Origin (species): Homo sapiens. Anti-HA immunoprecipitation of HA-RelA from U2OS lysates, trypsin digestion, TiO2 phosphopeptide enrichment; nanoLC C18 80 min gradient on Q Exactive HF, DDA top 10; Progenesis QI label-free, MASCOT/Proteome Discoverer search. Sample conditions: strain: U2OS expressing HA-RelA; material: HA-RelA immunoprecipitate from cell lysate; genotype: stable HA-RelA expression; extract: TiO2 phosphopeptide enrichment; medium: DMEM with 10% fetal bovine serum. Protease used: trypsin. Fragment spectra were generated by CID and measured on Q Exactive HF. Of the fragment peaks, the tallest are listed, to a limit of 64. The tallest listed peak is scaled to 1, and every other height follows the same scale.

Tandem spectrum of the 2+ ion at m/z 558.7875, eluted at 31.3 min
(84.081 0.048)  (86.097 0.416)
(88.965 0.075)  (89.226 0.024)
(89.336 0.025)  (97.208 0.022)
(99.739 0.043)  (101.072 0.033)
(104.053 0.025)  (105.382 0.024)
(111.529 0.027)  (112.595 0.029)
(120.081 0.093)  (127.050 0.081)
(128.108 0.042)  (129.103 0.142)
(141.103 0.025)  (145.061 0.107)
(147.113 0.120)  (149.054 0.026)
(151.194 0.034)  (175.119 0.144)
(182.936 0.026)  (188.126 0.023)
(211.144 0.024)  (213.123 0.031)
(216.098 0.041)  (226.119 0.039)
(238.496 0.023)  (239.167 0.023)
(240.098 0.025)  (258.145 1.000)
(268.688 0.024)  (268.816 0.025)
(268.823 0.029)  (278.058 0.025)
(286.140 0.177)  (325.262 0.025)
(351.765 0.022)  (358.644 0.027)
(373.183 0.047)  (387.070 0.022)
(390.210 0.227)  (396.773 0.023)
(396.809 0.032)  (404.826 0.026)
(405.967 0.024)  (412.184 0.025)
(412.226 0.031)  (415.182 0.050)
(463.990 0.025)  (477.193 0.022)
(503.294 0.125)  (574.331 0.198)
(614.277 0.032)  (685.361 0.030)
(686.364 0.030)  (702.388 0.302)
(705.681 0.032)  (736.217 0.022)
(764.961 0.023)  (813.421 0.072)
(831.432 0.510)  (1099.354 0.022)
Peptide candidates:
1) (cam)-DLEQAISQR (favoured, 65%)
2) D(cam)LEQAISQR (outside chance, 5%)
3) none of these (outside chance, 30%)
Measured neutral mass: 1115.560 Da
Annotation, taking the likeliest candidate: imm. L/I at 86.097, imm. Q at 101.072, a1 at 145.061, y1 at 175.119, SQ internal at 216.098, a2 at 258.145, b2 at 286.140, y3-17 at 373.183, y3 at 390.210, b3 at 415.182, y4 at 503.294, y5 at 574.331, b5 at 614.277, y6-17 at 685.361, y6 at 702.388, y7-18 at 813.421, y7 at 831.432